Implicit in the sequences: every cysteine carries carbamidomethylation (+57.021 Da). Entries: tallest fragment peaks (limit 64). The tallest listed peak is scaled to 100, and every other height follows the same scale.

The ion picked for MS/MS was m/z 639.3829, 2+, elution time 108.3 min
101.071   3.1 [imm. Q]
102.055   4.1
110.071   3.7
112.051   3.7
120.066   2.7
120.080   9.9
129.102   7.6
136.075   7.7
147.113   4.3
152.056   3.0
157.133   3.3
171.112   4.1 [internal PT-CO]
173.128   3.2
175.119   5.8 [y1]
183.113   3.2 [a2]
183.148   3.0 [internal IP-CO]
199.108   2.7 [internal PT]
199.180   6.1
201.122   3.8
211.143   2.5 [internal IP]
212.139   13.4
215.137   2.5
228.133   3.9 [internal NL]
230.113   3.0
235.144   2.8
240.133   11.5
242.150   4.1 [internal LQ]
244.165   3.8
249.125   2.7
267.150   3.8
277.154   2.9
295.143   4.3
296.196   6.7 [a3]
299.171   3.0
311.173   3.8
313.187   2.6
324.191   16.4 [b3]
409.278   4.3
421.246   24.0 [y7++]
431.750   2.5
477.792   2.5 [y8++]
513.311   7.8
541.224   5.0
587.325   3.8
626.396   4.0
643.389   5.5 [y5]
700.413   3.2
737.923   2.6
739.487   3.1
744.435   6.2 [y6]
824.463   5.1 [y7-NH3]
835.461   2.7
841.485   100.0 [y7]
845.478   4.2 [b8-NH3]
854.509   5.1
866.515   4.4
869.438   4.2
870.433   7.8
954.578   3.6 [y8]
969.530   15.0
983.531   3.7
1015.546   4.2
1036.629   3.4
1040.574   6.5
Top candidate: [Gln->pyro-Glu]-QVIIPTNLQIR [0.99]
Modified residues: cyclisation to pyroglutamate on the N-terminus; Mass error: +0.7 ppm; Backbone bonds with an ion: 5 of 10; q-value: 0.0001

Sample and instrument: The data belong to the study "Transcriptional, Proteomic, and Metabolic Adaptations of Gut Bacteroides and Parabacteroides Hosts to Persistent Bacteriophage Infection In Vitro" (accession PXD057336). The proteins were cleaved with trypsin. Acquisition details: instrument Orbitrap Exploris 480, fragmentation HCD.